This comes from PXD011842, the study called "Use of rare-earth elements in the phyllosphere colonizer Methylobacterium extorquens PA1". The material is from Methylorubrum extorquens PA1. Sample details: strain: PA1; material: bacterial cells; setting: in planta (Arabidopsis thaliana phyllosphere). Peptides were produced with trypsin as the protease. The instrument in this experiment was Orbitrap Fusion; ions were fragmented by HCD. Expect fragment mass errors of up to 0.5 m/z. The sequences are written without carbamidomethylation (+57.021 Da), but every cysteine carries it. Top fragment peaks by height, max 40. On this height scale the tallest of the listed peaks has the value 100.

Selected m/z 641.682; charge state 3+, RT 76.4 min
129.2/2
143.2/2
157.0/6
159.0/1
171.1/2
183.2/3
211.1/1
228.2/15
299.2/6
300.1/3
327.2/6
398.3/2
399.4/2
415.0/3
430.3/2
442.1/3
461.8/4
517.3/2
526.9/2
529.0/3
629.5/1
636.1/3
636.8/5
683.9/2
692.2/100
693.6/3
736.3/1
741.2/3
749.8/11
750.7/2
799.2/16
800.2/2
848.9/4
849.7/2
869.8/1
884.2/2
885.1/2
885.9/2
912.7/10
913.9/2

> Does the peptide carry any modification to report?
None to report.

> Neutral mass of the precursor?
Neutral mass: 1922.024 Da; formula: (m/z − 1.00728) × 3.

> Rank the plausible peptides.
VGAVVDPGGDLDRIEAAIR - very strong

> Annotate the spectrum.
y7^2 415.0
y9^2 529.0
y13^2 692.2
y13^3 461.8
y14^2 749.8
y15^2 799.2
y17^2 884.2
y18^2 912.7
b3 228.2
b4 327.2
a4 299.2

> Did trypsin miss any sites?
The enzyme failed to cut after R13, giving a count of 1.

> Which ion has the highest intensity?
The identity of the m/z 692.2 peak is y13^2: the last 13 residues (PGGDLDRIEAAIR), charge 2+.

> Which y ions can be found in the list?
y7, y9, y13, y14, y15, y17 and y18.